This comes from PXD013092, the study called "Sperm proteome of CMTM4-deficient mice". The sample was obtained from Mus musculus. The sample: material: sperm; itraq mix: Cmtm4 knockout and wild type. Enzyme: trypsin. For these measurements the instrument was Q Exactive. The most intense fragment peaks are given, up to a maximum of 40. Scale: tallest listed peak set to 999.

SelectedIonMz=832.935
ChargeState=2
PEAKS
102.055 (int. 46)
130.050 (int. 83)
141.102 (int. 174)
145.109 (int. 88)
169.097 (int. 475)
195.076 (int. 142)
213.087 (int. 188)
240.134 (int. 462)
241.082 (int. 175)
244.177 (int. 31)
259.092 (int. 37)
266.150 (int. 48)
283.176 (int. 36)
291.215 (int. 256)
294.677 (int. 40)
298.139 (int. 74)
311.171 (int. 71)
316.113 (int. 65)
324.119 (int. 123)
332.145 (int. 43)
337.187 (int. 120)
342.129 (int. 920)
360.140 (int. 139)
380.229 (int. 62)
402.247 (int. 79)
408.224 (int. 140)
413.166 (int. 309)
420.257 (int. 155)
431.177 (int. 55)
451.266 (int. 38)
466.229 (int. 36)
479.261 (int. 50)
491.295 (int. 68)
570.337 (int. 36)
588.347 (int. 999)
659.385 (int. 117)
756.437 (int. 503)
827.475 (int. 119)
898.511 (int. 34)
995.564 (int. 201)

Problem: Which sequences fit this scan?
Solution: [Acetyl]-SETAPAAPAAPAPAEK[iTRAQ4plex]
Reliability: 0.99

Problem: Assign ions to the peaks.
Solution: 588.347 [y4], 342.129 [b3-H2O], 756.437 [y6], 169.097 [internal-AP], 240.134 [internal-APA], 413.166 [b4-H2O], 291.215 [y1], 995.564 [y9], 241.082 [b2-H2O], 141.102 [internal-AP-CO], 420.257 [y2], 408.224 [internal-PAAPA], 360.140 [b3], 337.187 [internal-PAAP], 827.475 [y7], 659.385 [y5], 145.109 [cleaved tag], 130.050 [b1], 402.247 [y2-H2O], 298.139 [internal-PAE], 311.171 [internal-APAA], 491.295 [y3], 431.177 [b4], 479.261 [internal-PAAPAA], 266.150 [internal-PAP], 102.055 [a1], 332.145 [a3], 259.092 [b2], 570.337 [y4-H2O], 466.229 [internal-PAPAE], 898.511 [y8]

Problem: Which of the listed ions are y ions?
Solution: y1, y2, y3, y4, y5, y6, y7, y8 and y9.

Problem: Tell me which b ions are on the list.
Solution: b1, b2, b3 and b4.